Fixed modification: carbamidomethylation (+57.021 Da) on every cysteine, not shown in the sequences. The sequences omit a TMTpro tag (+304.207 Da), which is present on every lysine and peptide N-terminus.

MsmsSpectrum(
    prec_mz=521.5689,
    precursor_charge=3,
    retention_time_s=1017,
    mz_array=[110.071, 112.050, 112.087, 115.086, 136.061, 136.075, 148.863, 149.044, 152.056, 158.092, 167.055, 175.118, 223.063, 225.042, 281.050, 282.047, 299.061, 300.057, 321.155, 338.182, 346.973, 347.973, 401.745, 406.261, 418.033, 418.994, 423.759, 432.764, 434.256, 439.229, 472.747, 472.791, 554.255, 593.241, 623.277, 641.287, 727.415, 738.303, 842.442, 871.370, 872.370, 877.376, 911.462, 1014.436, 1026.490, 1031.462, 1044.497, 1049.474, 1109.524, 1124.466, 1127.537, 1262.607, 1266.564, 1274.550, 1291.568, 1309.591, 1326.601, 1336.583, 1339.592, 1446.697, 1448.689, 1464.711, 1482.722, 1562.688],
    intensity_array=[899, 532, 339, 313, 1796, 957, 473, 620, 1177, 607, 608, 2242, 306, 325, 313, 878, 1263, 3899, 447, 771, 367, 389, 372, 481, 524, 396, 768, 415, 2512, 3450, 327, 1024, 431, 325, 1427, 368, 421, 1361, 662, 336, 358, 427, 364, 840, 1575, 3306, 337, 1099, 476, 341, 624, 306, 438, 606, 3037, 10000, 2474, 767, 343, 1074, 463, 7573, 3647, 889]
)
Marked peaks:
175.118 y(1)
338.182 y(2)
439.229 y(3)
554.255 y(4)
434.256 b(1)
727.415 b(3)
842.442 b(4)
1124.466 b(6)
158.092 y(1)-NH3
321.155 y(2)-NH3
623.277 y(5)-H3PO4
738.303 y(6)-H3PO4
1031.462 y(8)-H3PO4
911.462 b(5)-H3PO4
1026.490 b(6)-H3PO4
1127.537 b(7)-H3PO4
406.261 a(1)
1562.688 prec
110.071 Imm-H
112.087 Imm-R-NH3
136.075 Imm-Y
Top hit: EHRDS[Phospho]DTYR - firm
Molecular formula: C55[13C]7H97N18[15N]2O25P | Calculated mass: 1561.6847 Da

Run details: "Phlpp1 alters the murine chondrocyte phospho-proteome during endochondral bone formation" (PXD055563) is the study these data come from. Material from Mus musculus was analysed. Experimental condition: material: chondrocytes; extract: phosphopeptide enriched (Fe-NTA); fraction: 01. The peptides result from digestion with trypsin. Spectrometer: Orbitrap Fusion Lumos.